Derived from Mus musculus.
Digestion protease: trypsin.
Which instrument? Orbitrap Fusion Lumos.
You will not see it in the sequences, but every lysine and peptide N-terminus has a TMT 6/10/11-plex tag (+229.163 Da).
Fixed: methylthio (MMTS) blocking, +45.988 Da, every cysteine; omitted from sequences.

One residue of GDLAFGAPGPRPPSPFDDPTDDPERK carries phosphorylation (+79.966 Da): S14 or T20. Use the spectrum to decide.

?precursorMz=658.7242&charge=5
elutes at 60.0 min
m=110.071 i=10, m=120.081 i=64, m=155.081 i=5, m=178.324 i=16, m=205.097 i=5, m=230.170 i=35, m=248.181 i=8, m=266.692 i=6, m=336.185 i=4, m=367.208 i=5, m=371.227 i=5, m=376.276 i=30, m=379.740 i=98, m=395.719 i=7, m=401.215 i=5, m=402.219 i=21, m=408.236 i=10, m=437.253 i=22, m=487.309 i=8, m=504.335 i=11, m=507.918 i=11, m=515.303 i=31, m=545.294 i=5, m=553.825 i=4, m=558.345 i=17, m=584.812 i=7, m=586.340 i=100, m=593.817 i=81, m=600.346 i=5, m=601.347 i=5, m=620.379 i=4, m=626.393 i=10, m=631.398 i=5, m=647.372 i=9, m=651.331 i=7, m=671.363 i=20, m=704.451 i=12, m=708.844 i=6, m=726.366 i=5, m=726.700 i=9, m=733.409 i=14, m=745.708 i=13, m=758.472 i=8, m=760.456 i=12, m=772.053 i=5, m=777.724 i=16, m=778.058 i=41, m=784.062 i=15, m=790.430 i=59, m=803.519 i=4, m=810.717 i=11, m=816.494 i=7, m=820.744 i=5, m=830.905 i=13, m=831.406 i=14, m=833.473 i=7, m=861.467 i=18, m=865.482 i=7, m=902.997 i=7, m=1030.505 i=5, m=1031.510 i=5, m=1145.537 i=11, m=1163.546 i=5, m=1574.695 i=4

Ion evidence (y8++ at 593.817, y9++ at 651.331 and y12++ at 830.905) fits S14, not T20. Site assignment: S14 (GDLAFGAPGPRPPS(+79.97)PFDDPTDDPERK).

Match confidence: very high
Fragment assignments:
y1	376.276
y2++	266.692
y4	758.472
y4++	379.740
y5++	437.253
y7++	545.294
y8++	593.817
y9++	651.331
y10++	708.844
y12++	830.905
b2	402.219
b3	515.303
b4	586.340
b5	733.409
b6	790.430
b7	861.467
y4-NH3++	371.227
y8-H2O++	584.812
a3	487.309
a4	558.345
a7	833.473
int PG	155.081
int FG	205.097
int PGPR	408.236
F immonium	120.081
cleaved tag	230.170
y12++ M+1	831.406